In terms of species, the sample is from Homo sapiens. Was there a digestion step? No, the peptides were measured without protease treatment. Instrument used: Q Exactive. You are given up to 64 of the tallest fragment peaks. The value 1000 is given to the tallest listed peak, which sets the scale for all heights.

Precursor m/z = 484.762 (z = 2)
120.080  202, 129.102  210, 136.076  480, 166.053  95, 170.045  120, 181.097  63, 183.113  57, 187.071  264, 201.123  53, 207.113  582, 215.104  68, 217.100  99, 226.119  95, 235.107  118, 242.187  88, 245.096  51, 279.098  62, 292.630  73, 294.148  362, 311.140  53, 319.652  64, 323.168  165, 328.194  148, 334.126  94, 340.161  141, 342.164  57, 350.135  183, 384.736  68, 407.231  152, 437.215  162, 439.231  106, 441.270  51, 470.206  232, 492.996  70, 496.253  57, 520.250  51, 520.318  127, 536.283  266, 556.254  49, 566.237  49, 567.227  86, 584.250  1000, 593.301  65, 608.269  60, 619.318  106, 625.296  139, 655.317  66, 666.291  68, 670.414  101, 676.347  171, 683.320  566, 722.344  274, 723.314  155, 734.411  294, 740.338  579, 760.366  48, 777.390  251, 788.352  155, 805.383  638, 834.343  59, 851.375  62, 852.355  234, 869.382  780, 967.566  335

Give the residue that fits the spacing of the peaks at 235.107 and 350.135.
The gap equals 115.028 and corresponds to aspartate (D), which has a residue mass of 115.027.

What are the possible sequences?
#1 AYDVLIKM(ox), secure, 99%

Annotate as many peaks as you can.
y1 166.053, y2 294.148, y3 407.231, y4 520.318, y6 734.411, b2 235.107, b3 350.135, y6-CH4SO 670.414, b2-H2O 217.100, a2 207.113, DVLI internal 441.270, Y immonium 136.076

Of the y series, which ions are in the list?
y1, y2, y3, y4 and y6.

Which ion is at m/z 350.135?
The signal at m/z 350.135 is annotated b3: the first 3 residues (AYD), charge 1+.

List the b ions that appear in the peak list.
b2 and b3.